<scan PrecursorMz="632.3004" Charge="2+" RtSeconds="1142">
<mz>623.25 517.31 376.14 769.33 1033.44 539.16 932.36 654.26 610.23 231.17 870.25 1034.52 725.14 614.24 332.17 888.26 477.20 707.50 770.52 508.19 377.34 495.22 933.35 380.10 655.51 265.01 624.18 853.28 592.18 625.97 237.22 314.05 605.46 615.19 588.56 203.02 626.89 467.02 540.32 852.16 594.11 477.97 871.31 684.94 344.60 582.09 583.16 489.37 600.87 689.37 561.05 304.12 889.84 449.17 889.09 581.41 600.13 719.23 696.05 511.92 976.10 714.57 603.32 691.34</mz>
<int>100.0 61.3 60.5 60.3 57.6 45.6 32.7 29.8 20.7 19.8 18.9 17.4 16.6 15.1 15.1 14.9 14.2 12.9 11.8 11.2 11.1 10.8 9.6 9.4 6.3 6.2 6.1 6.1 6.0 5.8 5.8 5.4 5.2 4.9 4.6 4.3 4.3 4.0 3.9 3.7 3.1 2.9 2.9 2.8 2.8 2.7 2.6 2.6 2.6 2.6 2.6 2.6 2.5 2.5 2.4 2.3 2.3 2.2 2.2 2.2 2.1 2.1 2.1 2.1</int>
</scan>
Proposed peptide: TETYDDYK[TMT6plex]
Est. probability: 0.99
Could also be: n/a
Chemical formula: C53[13C]4H83N10[15N]O21 | Bond coverage: 6 of 7 | Order not fixed by the main ion series: T1-E2
Matched peaks: 376.14: y1, 539.16: y2, 654.26: y3, 769.33: y4, 932.36: y5, 1033.44: y6, 517.31: y6^2+, 231.17: b2, 332.17: b3, 495.22: b4, 610.23: b5, 725.14: b6, 888.26: b7, 508.19: y6-H2O^2+, 314.05: b3-H2O, 477.20: b4-H2O, 592.18: b5-H2O, 870.25: b7-H2O, 203.02: a2, 304.12: a3, 623.25: precursor-H2O^2+, 540.32: y2 isotope, 770.52: y4 isotope, 871.31: b7-H2O isotope, 889.09: b7 isotope, 933.35: y5 isotope, 1034.52: y6 isotope

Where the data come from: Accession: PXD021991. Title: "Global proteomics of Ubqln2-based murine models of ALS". Organisms in this study: Homo sapiens and Mus musculus. Experimental condition: material: hippocampus; tmt channels: Ubqln2 knockout and wild type littermates mixed; method: TMT10-plex SPS-MS3, Orbitrap Fusion; fraction: 4. Proteins were proteolysed with trypsin. How were the ions fragmented? By CID. Fragment masses are of low resolution, good to about 0.5 m/z.